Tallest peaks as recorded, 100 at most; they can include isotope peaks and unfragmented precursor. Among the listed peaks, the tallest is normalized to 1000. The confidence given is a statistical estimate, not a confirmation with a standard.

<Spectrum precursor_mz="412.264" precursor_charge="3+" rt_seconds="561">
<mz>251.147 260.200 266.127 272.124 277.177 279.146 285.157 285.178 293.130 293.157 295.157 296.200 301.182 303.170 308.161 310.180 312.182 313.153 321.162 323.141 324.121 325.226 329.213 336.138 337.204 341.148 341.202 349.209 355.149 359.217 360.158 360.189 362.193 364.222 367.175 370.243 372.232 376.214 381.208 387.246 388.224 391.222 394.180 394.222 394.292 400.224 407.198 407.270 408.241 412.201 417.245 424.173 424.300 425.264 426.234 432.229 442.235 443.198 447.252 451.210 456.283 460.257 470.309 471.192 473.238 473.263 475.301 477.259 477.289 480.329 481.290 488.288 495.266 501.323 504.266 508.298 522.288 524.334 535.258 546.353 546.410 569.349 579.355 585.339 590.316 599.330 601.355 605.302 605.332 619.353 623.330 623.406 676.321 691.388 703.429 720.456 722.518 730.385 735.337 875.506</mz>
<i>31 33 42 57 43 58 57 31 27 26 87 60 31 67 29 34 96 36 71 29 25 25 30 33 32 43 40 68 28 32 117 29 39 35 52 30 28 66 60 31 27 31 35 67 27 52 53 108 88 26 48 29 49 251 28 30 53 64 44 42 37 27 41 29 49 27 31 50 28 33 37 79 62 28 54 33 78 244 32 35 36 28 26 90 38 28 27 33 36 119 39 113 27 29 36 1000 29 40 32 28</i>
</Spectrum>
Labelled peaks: 312.18 (y2), 425.26 (y3), 524.33 (y4), 623.41 (y5), 720.46 (y6), 295.16 (y2-NH3), 408.24 (y3-NH3), 703.43 (y6-NH3), 285.16 (int SSK-H2O), 296.20 (int PVV), 303.17 (int SSK), 325.23 (int KPV), 400.22 (int SSKP)
Proposed peptides:
#1 VLSSKPVVLHR: 98%
PTMs: none
Monoisotopic mass: 1233.7557 Da
Backbone bonds with an ion: 5 of 10
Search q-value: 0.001
Species: Hordeum vulgare
Observed mass: 1233.770 Da
Order not fixed by the main ion series: V1-K5, H10-R11

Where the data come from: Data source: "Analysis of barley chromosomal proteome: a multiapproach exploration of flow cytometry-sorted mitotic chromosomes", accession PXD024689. The sample derives from Hordeum vulgare. The sample: strain: Morex. Protease for the digest: trypsin. Acquisition instrument: maXis.